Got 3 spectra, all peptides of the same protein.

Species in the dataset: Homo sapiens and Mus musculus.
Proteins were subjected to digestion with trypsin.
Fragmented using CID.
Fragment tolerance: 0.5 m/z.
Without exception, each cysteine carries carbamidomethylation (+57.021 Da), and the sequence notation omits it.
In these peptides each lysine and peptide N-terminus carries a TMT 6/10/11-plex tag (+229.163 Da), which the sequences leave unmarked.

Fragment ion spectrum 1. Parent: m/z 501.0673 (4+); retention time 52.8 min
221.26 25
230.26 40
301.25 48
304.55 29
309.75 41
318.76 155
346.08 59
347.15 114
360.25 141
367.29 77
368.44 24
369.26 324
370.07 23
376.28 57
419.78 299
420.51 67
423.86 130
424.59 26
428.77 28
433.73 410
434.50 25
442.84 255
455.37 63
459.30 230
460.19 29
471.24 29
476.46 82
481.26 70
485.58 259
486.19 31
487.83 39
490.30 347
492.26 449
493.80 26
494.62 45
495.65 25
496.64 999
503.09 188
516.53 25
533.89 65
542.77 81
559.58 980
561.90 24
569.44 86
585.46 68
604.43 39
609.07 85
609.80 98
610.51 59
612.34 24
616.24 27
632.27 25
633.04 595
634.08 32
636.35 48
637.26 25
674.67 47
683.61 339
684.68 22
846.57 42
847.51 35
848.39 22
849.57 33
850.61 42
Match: APTHTFLSALKK
Confidence: high
Peak annotations: 301.25 = b1, 318.76 = b4^2, 369.26 = b5^2, 376.28 = y1, 423.86 = y3^2, 433.73 = b6-18^2, 442.84 = b6^2, 459.30 = y4^2, 481.26 = b3-18, 490.30 = b7-18^2, 496.64 = p-18^4, 503.09 = y5^2, 542.77 = b8^2 or b11^3, 559.58 = y6^2, 569.44 = b9-18^2, 633.04 = y7^2, 636.35 = b4, 637.26 = b4 13C, 683.61 = y8^2, 846.57 = y3

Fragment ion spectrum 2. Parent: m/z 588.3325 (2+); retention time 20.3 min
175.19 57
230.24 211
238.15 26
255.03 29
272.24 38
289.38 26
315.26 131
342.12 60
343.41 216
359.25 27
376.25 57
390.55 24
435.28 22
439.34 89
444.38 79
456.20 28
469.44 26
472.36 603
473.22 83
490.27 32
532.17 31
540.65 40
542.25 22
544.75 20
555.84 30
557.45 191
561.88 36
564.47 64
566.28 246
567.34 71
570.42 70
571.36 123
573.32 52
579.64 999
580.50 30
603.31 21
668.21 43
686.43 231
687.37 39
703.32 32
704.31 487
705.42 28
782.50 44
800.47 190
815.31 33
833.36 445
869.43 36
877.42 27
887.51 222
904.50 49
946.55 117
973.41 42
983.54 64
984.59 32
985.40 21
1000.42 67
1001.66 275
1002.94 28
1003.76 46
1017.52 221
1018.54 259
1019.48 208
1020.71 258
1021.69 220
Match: LELTNSNR
Confidence: high
Peak annotations: 175.19 = y1, 315.26 = a1, 343.41 = b1, 359.25 = y3-17, 376.25 = y3, 444.38 = a2, 472.36 = b2, 473.22 = b2 13C, 490.27 = y4, 557.45 = a3, 573.32 = y5-18, 579.64 = p-18^2, 686.43 = b4, 704.31 = y6, 705.42 = y6 13C, 782.50 = b5-18, 800.47 = b5, 815.31 = y7-18, 833.36 = y7, 869.43 = b6-18, 887.51 = b6, 983.54 = b7-18, 1001.66 = b7

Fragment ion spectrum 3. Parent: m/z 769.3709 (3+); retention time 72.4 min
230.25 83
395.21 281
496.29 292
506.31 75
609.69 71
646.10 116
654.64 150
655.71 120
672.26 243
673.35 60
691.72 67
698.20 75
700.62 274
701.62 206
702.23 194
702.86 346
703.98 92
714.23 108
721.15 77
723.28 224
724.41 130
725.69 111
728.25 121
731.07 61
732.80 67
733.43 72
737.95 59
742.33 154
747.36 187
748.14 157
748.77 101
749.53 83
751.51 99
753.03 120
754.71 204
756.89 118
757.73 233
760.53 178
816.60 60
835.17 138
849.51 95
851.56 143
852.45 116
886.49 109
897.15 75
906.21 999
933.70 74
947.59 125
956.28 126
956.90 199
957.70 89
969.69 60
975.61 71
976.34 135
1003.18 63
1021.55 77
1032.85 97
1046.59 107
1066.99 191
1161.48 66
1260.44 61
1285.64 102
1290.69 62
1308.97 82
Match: LTVEVDCDM[Oxidation]FQNLTGYR
Confidence: high
Peak annotations: 395.21 = y3, 496.29 = y4, 672.26 = b4, 673.35 = b4 13C, 723.28 = y6, 724.41 = y6 13C, 728.25 = b10^2, 849.51 = b12^2, 851.56 = y7, 886.49 = b6, 897.15 = b13-18^2, 906.21 = b13^2, 947.59 = b14-18^2, 956.90 = b14^2, 1046.59 = b7, 1066.99 = b16^2, 1161.48 = b8, 1260.44 = y10, 1290.69 = b9-18

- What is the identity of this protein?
  Protein 4.2 (Epb42, P49222, Mus musculus).

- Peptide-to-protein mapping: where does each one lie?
  APTHTFLSALKK (47-58), LELTNSNR (404-411), LTVEVDCDMFQNLTGYR (664-680).

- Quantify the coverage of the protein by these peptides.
  The peptides include 37 of the 691 residues of the protein (5%).